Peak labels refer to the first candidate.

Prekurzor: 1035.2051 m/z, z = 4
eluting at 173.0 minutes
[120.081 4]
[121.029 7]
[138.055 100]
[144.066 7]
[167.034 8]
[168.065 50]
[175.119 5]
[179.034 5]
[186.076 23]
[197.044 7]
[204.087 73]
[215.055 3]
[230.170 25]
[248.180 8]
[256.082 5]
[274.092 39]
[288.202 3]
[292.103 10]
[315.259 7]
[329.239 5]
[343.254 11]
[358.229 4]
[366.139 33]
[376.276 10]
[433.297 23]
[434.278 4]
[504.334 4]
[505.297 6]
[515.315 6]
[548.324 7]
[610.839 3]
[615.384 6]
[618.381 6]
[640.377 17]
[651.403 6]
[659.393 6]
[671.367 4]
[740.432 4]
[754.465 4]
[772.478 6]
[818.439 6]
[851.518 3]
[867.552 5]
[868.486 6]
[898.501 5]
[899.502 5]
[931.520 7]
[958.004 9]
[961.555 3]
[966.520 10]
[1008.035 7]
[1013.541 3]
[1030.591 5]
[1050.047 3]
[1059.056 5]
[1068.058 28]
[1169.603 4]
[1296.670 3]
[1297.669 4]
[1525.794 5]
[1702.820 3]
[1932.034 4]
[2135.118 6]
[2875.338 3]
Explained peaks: {"376.276": "y1 +K[TMT6plex]", "433.297": "y2 +G", "548.324": "y3 +D", "358.229": "b2 +[TMT6plex]-GA", "505.297": "b3 +F", "618.381": "b4 +I", "966.520": "b7 +SNF", "138.055": "oxonium HexNAc fragment", "144.066": "oxonium HexNAc fragment", "168.065": "oxonium HexNAc-2H2O", "186.076": "oxonium HexNAc-H2O", "204.087": "oxonium HexNAc", "274.092": "oxonium NeuAc-H2O", "292.103": "oxonium NeuAc", "366.139": "oxonium HexHexNAc", "1068.058": "Y1++", "1169.603": "Y2++", "1932.034": "Y0", "2135.118": "Y1", "120.081": "imm. F", "230.170": "intact tag"}
Possible identities:
1. [TMT6plex]-GAFISN[Glycan:HexNAc4Hex5NeuAc2]FSMTVDGK[TMT6plex] via the M+1 peak, 90%
PTMs: a TMT 6/10/11-plex tag on the N-terminus, an N-glycan of composition HexNAc4Hex5NeuAc2 on N6 and a TMT 6/10/11-plex tag on K14; Elemental formula: C165[13C]8H276N24[15N]2O86S; Monoisotopic mass: 4135.7953 Da; Explained intensity: 67%; Bond coverage: 7 of 13; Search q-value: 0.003; Source protein: Inter-alpha-trypsin inhibitor heavy chain H2 (ITIH2, P19823); Protein's organism: Homo sapiens; Precursor neutral mass: 4136.791 Da (M+1 peak); Stretches of unproven order: G1-A2, S5-F7, S8-V11

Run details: The sample was obtained from Homo sapiens. Experimental condition: material: lung tissue; clinical group: never-smoker lung adenocarcinoma without EGFR or ALK alteration; extract: tryptic peptides, high-pH reversed-phase fraction, global proteome; fraction: 21. Enzymatic digestion was performed using trypsin. Instrument = Q Exactive; fragmentation = HCD.